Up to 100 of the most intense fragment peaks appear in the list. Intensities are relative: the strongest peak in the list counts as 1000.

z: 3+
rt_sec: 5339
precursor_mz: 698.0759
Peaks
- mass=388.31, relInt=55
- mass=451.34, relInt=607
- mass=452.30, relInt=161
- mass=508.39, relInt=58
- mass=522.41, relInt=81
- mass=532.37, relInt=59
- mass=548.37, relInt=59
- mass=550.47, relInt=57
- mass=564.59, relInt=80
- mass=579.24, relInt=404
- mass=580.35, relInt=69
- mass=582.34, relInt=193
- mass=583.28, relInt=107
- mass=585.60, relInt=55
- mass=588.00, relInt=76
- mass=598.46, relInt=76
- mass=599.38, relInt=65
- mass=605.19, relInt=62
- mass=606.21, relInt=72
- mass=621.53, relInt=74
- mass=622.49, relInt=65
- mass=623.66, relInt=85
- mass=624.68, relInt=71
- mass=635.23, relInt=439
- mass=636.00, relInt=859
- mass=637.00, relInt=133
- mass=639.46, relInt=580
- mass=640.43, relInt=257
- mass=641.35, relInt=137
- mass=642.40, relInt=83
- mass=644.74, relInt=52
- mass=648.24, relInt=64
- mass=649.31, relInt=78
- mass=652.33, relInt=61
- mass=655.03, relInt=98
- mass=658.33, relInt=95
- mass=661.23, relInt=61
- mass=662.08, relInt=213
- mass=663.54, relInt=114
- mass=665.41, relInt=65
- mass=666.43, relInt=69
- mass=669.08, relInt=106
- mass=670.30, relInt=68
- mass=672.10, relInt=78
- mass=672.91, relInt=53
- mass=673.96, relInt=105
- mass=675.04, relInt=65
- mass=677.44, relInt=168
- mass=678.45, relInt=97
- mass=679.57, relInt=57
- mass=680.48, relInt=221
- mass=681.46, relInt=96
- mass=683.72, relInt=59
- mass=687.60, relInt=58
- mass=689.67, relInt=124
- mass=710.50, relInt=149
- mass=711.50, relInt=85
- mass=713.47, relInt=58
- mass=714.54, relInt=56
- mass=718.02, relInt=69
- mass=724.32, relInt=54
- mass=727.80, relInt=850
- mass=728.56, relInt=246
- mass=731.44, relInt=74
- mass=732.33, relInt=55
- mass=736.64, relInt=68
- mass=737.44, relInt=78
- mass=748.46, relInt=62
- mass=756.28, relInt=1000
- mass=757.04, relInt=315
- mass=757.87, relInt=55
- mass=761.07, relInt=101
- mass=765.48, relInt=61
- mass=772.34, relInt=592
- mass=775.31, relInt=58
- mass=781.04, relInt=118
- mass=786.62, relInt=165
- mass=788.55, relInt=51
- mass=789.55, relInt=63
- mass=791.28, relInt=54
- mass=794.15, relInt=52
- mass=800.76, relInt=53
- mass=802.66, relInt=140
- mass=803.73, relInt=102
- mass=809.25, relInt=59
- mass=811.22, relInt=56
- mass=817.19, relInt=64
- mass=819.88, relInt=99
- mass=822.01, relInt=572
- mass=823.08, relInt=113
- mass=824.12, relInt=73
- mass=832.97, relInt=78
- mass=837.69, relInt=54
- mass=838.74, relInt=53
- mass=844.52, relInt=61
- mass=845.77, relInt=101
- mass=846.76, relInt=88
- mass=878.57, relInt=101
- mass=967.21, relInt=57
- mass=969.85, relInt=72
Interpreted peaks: y1 = 451.34; y2 = 582.34; y3 = 639.46; y4 = 710.50; b9^2 = 635.23; b11^2 = 727.80; y8^2 or b8^2 = 579.24; b12^2 or y12^2 = 756.28; y1 iso1 = 452.30; y3 iso1 = 640.43; y4 iso1 = 711.50
Possible sequences:
- [TMTpro]-LYAGQVGYLIAGMK[TMTpro] (confident)
Modified residues: a TMTpro tag on the N-terminus and a TMTpro tag on K14; Molecular formula: C85[13C]14H160N18[15N]4O24S; Calculated monoisotopic mass: 2091.2048 Da; Bond coverage: 5 of 13; Source protein: Translation factor GUF1, mitochondrial (GUF1, Q8N442); Residues whose order the peaks leave open: L1-L9

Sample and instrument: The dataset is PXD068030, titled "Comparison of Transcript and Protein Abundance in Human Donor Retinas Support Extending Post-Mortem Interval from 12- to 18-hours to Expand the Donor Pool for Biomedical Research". Organism: Homo sapiens. Conditions of this sample: material: retina (macular punch inferior to fovea); mixed in multiplex: post-mortem interval 12 h and 18 h, 7 donors; fraction: high pH fraction 40% acetonitrile. Peptides were produced with trypsin as the protease. Instrument: Orbitrap Eclipse (fragmentation by CID). Fragment masses are of low resolution, good to about 0.5 m/z.